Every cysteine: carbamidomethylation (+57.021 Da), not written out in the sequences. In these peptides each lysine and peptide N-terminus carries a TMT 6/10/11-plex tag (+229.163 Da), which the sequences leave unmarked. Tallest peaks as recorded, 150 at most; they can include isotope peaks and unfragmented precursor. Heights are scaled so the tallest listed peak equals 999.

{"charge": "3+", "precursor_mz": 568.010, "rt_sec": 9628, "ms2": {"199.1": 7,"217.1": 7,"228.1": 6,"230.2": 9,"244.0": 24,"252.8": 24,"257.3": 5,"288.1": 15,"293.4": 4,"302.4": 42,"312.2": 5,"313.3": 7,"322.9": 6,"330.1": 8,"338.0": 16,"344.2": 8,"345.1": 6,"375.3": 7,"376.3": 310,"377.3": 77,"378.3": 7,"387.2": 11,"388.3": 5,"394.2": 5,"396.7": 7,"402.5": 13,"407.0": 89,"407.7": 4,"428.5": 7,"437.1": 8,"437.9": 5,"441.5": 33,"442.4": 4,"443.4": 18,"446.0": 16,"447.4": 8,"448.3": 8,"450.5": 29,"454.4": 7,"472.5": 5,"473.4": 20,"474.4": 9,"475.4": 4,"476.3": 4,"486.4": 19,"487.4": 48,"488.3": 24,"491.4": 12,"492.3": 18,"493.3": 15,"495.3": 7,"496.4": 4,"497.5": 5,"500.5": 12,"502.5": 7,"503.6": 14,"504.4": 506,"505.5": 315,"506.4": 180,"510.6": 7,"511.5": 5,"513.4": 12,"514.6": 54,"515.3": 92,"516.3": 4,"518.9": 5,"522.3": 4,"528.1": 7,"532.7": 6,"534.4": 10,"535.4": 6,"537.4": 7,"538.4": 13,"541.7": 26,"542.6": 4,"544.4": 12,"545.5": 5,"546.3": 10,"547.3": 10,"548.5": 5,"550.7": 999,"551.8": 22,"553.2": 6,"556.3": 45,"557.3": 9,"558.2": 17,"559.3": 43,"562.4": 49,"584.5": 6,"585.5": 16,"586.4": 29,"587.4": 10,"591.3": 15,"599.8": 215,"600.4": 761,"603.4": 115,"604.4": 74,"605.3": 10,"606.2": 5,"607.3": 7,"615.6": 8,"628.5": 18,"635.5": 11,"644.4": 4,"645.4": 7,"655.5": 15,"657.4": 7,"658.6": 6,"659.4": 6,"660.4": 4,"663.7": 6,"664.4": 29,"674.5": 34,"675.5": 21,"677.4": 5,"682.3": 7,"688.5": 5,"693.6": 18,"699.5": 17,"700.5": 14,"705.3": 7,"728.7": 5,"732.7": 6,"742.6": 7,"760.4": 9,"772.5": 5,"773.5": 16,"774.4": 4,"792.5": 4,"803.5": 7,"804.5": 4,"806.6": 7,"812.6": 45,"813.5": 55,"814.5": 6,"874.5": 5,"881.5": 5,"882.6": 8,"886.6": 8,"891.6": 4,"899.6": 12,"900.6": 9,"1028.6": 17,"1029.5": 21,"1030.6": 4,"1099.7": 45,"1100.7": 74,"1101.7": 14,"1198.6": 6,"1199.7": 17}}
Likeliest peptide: LGADLLSEAVQK
ID confidence: 0.99
Monoisotopic mass: 1701.0078 Da; Share of listed intensity explained: 47%; Bond coverage: 6 of 11; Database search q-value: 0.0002; Protein match: Probable ATP-dependent RNA helicase DDX59 (DDX59, Q5T1V6); Location: 455-466; Precursor neutral mass: 1701.008 Da
Peaks accounted for:
252.8,y2 2+
302.4,y3 2+
376.3,y1
377.3,y1 iso1
407.0,b6 2+
441.5,b7-H2O 2+
450.5,b7 2+
487.4,y2-NH3
504.4,y2
550.7,b9 2+
599.8,b10 2+
603.4,y3
674.5,y4
812.6,b6
1099.7,b9

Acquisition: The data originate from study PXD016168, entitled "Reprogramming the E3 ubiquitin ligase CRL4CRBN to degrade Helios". The sample was prepared from Homo sapiens. Conditions of this sample: run type: fraction series; strain: Jurkat; material: cells; health: T-cell acute lymphoblastic leukemia cell line; time: 4 hours; tmt channels: vehicle (DMSO) x3, ALV1 1 µM, ALV2 1 µM; fraction: 9. Digest: trypsin. Instrument: Orbitrap Fusion Lumos; fragmentation: CID. Fragment masses are of low resolution, good to about 0.5 m/z.